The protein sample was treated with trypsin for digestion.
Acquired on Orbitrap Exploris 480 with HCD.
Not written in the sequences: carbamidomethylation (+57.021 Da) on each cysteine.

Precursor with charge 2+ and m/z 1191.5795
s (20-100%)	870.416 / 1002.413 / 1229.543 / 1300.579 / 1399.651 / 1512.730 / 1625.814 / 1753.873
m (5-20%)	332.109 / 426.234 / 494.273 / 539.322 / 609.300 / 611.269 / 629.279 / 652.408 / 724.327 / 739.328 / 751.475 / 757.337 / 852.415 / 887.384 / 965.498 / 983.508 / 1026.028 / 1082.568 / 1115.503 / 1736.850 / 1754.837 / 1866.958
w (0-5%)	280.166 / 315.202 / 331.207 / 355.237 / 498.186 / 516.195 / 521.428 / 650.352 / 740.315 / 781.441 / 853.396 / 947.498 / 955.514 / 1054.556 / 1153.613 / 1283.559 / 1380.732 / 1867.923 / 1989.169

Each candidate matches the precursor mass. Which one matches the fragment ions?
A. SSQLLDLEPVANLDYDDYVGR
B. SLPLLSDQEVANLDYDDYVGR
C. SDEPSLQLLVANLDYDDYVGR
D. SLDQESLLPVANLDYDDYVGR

C, sequence SDEPSLQLLVANLDYDDYVGR.

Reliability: 0.99
Peak annotations:
* 331.207 = y3
* 494.273 = y4
* 609.300 = y5
* 724.327 = y6
* 887.384 = y7
* 1002.413 = y8
* 1115.503 = y9
* 1229.543 = y10
* 1300.579 = y11
* 1399.651 = y12
* 1512.730 = y13
* 1625.814 = y14
* 1753.873 = y15
* 1866.958 = y16
* 1026.028 = y18^2
* 332.109 = b3
* 516.195 = b5
* 629.279 = b6
* 757.337 = b7
* 870.416 = b8
* 983.508 = b9
* 1082.568 = b10
* 1153.613 = b11
* 1380.732 = b13
* 1283.559 = y11-NH3
* 1736.850 = y15-NH3
* 498.186 = b5-H2O
* 611.269 = b6-H2O
* 739.328 = b7-H2O
* 740.315 = b7-NH3
* 852.415 = b8-H2O
* 853.396 = b8-NH3
* 965.498 = b9-H2O
* 955.514 = a9
* 355.237 = internal LQL
* 426.234 = internal PSLQ
* 539.322 = internal PSLQL